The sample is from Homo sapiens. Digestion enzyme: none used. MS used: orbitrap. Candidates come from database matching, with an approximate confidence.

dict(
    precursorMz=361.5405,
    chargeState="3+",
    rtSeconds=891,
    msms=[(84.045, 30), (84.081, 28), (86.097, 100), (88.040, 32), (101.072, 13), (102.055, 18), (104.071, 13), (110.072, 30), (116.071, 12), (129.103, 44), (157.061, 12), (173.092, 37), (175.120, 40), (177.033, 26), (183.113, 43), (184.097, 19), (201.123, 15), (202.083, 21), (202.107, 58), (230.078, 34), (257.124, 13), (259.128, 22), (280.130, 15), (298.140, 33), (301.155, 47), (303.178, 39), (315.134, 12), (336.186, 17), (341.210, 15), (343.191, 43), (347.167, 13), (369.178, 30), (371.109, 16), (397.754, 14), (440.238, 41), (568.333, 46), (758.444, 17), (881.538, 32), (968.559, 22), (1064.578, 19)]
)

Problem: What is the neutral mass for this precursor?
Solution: A neutral mass of 1081.600 Da follows from (m/z − 1.00728) × 3.

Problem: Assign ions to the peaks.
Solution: 84.05 -> imm Q-NH3, 84.08 -> imm K-NH3, 86.10 -> imm L/I, 101.07 -> imm Q, 110.07 -> imm H, 175.12 -> y1, 202.08 -> b2, 303.18 -> y2, 341.21 -> y5++, 397.75 -> y6++, 440.24 -> y3, 568.33 -> y4, 881.54 -> y7, 968.56 -> y8

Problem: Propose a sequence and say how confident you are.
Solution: NSSLIKHQR [high]